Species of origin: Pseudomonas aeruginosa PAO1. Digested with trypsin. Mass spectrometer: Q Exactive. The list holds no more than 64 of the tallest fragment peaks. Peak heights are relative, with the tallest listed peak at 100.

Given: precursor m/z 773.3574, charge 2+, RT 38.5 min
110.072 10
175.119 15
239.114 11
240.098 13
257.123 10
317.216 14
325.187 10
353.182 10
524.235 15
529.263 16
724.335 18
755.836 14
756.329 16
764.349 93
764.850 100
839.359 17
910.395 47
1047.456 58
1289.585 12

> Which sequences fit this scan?
QQLEHADNNSYAR [almost certain]

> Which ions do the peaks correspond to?
764.850: precursor-NH3++ | 764.349: precursor-H2O++ | 1047.456: y9+ | 910.395: y8+ | 724.335: y6+ | 839.359: y7+ | 175.119: y1+ | 524.235: y9++ | 240.098: b2-NH3+ | 1289.585: y11+ | 239.114: b2-H2O+ | 257.123: b2+ | 353.182: b3-NH3+ | 110.072: imm H

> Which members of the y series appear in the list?
y1, y6, y7, y8, y9 and y11.

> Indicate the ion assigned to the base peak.
m/z 764.850 is identified as precursor-NH3++, representing the whole peptide after loss of ammonia.